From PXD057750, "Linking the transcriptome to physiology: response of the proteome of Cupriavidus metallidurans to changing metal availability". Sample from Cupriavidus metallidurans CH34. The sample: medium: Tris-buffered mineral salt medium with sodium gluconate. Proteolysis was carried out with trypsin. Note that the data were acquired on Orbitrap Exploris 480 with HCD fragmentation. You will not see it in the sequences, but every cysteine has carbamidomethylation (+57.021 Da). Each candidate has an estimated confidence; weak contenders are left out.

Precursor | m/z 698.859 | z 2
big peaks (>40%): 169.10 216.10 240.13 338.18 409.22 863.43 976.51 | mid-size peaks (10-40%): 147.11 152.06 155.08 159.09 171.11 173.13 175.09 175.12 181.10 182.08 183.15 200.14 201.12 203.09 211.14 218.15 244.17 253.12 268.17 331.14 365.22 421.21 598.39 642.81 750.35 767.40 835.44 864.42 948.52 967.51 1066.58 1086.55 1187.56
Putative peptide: AMQVSLSSDLFAK - near certain
Modifications: none
Molecular formula: C61H101N15O20S
Matched intensity: 23%
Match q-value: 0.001
Labelled peaks: 147.11: y1 | 175.09: a2 | 200.14: y2-H2O | 201.12: y2-NH3 | 203.09: b2 | 218.15: y2 | 331.14: b3 | 365.22: y3 | 767.40: y7 | 967.51: y9 | 1066.58: y10